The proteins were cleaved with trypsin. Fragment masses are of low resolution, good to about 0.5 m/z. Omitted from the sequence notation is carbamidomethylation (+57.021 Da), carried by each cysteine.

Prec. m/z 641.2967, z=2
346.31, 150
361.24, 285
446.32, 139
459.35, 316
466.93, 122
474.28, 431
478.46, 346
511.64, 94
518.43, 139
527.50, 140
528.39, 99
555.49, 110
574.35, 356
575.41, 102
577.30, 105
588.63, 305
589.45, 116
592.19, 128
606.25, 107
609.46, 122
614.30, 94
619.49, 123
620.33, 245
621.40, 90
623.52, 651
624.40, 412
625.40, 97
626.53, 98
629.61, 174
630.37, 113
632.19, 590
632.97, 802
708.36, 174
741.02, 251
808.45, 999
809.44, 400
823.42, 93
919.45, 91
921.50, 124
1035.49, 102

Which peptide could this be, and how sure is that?
1) DMNLYADINGR - 0.99

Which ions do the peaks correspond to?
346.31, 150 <y3>
361.24, 285 <b3>
446.32, 139 <a4>
459.35, 316 <y4>
466.93, 122 <?>
474.28, 431 <b4>
478.46, 346 <?>
511.64, 94 <?>
518.43, 139 <y9^2+>
527.50, 140 <?>
528.39, 99 <?>
555.49, 110 <?>
574.35, 356 <y5>
575.41, 102 <y5 M+1>
577.30, 105 <?>
588.63, 305 <?>
589.45, 116 <?>
592.19, 128 <?>
606.25, 107 <?>
609.46, 122 <?>
614.30, 94 <?>
619.49, 123 <?>
620.33, 245 <b5-NH3>
621.40, 90 <b5-NH3 M+1>
623.52, 651 <?>
624.40, 412 <?>
625.40, 97 <?>
626.53, 98 <?>
629.61, 174 <?>
630.37, 113 <?>
632.19, 590 <precursor-H2O^2+>
632.97, 802 <?>
708.36, 174 <b6>
741.02, 251 <?>
808.45, 999 <y7>
809.44, 400 <y7 M+1>
823.42, 93 <b7>
919.45, 91 <b8-NH3>
921.50, 124 <y8>
1035.49, 102 <y9>